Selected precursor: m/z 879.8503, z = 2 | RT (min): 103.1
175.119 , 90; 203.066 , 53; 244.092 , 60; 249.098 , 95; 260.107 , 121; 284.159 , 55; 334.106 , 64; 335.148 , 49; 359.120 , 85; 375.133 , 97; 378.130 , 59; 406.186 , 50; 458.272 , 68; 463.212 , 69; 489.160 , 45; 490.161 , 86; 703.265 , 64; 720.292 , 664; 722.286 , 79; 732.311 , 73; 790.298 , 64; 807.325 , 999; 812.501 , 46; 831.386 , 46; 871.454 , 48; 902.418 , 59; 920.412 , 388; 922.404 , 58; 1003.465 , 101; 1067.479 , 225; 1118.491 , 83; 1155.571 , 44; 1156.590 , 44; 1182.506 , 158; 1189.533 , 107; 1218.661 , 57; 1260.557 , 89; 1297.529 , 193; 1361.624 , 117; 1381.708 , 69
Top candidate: SDMQDDFISPC[Carbamidomethyl]GAC[Carbamidomethyl]R 99%
PTMs: carbamidomethylation on C11 and carbamidomethylation on C14
Molecular formula: C69H107N21O27S3
Monoisotopic mass: 1757.6807 Da
Backbone bonds with an ion: 12 of 14
Observed mass: 1757.686 Da
Order taken from the database: S1-D2, P10-C11
Peak annotations: 175.119: y1; 203.066: b2; 244.092: internal-QD; 260.107: internal-MQ; 334.106: b3; 335.148: y2; 359.120: internal-QDD; 375.133: internal-DMQ; 378.130: internal-DDF; 406.186: y3; 463.212: y4; 490.161: internal-DMQD; 703.265: y6-NH3; 720.292: y6; 790.298: y7-NH3; 807.325: y7; 920.412: y8; 1067.479: y9; 1182.506: y10; 1297.529: y11

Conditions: The specimen is from Homo sapiens. The sample: material: colon mucosa biopsy (sigmoid); clinical group: ulcerative colitis (non-inflamed tissue); method: nanoLC C18, Q Exactive Plus, positive DDA, label-free. The data were collected using HCD fragmentation.